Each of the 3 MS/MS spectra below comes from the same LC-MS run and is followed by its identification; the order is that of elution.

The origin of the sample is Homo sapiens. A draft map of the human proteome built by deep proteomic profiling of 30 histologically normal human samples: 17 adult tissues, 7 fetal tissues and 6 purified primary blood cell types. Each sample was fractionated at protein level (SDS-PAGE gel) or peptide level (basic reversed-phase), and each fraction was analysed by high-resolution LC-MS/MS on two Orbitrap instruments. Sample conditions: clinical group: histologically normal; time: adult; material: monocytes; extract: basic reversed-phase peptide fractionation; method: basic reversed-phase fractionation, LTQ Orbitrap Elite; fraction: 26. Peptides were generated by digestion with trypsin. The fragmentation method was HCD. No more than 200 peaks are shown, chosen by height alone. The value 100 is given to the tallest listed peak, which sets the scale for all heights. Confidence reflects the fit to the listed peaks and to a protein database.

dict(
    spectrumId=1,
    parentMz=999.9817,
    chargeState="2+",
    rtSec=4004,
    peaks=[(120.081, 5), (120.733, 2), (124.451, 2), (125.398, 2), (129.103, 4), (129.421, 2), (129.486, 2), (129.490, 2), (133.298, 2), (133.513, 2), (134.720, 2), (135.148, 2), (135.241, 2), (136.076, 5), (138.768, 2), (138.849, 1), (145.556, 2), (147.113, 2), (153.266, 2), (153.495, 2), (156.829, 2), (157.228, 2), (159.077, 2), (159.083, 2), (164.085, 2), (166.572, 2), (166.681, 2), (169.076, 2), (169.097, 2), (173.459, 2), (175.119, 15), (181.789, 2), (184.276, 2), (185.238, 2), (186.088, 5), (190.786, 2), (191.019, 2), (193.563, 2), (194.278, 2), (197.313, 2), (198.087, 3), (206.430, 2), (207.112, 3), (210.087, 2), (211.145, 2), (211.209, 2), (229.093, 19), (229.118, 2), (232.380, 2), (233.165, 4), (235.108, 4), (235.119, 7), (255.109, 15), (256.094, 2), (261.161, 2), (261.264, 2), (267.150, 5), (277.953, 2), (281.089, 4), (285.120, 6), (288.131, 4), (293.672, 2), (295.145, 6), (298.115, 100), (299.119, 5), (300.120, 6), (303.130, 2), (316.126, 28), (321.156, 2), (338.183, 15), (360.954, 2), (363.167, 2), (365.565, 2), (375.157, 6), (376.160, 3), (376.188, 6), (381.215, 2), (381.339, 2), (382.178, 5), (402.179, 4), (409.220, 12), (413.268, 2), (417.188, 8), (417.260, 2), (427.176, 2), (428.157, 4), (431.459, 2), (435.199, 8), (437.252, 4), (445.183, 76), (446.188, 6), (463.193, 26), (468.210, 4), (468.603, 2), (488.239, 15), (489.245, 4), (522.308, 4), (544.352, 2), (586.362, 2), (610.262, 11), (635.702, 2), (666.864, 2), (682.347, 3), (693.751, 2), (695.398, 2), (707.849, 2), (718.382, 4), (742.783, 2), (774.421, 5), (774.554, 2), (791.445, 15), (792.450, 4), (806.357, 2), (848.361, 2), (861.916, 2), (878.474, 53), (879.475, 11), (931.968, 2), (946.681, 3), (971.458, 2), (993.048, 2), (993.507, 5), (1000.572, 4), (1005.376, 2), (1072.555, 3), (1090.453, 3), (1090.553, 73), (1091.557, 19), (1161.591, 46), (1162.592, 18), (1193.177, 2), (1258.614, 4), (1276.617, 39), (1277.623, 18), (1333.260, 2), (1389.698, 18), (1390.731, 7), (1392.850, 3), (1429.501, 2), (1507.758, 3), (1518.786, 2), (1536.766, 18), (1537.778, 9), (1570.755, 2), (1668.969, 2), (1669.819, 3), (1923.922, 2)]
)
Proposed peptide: (carb)-GQSFFIDAPDSPATLAYR, confident, 99%
Bonds covered: 14 of 17
Neutral mass: 1997.949 Da
Annotation: 120.081 imm(F); 136.076 imm(Y); 169.097 int. AP; 175.119 y1; 207.112 int. SF-CO; 229.093 b2; 229.118 int. ID; 233.165 int. FI-CO; 235.108 int. SF; 261.161 int. FI; 267.150 int. FF-CO; 288.131 a3; 295.145 int. FF; 298.115 b3-H2O; 299.119 b3-H2O isotope; 300.120 int. PDS; 316.126 b3; 321.156 y2-NH3; 338.183 y2; 363.167 int. QSF; 376.188 int. FID; 382.178 int. SFF; 409.220 y3; 435.199 a4; 445.183 b4-H2O; 446.188 b4-H2O isotope; 463.193 b4; 468.210 int. PDSPA; 522.308 y4; 610.262 b5; 774.421 y7-NH3; 791.445 y7; 792.450 y7 isotope; 878.474 y8; 879.475 y8 isotope; 993.507 y9; 1090.553 y10; 1091.557 y10 isotope; 1161.591 y11; 1162.592 y11 isotope; 1258.614 y12-H2O; 1276.617 y12; 1277.623 y12 isotope; 1389.698 y13; 1536.766 y14; 1537.778 y14 isotope

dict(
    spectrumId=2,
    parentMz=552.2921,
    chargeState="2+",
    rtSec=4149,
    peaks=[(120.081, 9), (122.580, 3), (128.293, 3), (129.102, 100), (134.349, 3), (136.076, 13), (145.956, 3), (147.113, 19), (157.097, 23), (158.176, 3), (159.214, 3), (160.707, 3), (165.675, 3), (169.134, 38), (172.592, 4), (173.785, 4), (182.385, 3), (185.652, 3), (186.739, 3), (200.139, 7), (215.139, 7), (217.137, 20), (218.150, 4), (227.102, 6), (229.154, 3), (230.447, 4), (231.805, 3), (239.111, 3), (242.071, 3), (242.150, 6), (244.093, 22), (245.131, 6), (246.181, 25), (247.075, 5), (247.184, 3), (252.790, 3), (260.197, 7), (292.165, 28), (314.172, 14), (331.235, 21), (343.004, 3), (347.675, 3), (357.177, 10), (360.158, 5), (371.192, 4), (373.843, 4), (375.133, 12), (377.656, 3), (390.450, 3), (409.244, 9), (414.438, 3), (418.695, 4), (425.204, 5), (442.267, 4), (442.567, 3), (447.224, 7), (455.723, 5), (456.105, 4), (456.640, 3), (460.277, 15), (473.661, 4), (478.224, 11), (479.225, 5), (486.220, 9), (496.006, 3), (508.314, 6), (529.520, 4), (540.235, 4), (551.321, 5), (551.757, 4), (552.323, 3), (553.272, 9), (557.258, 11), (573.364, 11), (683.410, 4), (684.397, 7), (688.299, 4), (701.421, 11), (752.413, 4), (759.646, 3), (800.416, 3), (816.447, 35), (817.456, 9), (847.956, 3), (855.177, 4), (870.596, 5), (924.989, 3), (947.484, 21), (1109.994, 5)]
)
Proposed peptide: (carb)-LMDQLEALK, confident, 99%
Bonds covered: 8 of 8
Neutral mass: 1102.570 Da
Annotation: 129.102 a1; 147.113 y1; 157.097 b1; 260.197 y2; 314.172 int. LEA; 331.235 y3; 357.177 int. DQL; 371.192 int. QLE; 375.133 int. MDQ; 442.267 y4-H2O; 460.277 y4; 486.220 int. DQLE; 573.364 y5; 683.410 y6-H2O; 684.397 y6-NH3; 701.421 y6; 816.447 y7; 817.456 y7 isotope; 947.484 y8

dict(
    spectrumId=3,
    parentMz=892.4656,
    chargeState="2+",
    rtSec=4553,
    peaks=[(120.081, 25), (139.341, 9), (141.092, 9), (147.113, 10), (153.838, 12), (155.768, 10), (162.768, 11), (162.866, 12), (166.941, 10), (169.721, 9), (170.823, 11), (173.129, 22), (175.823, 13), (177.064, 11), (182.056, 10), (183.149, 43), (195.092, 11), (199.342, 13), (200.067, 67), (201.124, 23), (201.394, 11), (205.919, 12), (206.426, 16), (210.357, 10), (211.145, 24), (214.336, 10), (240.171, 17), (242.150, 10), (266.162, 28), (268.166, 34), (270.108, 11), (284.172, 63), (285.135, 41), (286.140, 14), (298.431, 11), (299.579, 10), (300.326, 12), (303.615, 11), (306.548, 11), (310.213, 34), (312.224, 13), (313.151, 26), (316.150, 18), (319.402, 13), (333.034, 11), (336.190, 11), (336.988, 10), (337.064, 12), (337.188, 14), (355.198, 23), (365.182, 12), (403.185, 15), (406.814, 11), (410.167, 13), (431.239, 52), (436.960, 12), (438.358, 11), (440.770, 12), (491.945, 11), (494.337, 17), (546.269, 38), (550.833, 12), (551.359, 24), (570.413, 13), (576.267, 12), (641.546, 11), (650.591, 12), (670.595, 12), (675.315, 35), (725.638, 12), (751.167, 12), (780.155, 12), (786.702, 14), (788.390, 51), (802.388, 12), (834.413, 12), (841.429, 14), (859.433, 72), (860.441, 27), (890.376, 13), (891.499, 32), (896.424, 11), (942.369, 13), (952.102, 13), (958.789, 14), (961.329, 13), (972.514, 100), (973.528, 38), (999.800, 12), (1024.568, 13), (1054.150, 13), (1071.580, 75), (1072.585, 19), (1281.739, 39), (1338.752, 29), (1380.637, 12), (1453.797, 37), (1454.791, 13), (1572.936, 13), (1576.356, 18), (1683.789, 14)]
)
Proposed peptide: (carb)-SSLDGPIVLAIEDFHK, confident, 99%
Bonds covered: 12 of 15
Neutral mass: 1782.917 Da
Annotation: 120.081 imm(F); 147.113 y1; 200.067 b2-H2O; 266.162 y2-H2O; 268.166 int. GPI; 270.108 int. DGP; 284.172 y2; 286.140 int. LDG; 310.213 int. PIV; 313.151 b3-H2O; 316.150 int. SLD; 431.239 y3; 494.337 int. PIVLA; 546.269 y4; 675.315 y5; 788.390 y6; 841.429 y7-H2O; 859.433 y7; 860.441 y7 isotope; 972.514 y8; 1071.580 y9; 1072.585 y9 isotope; 1281.739 y11; 1338.752 y12; 1453.797 y13; 1454.791 y13 isotope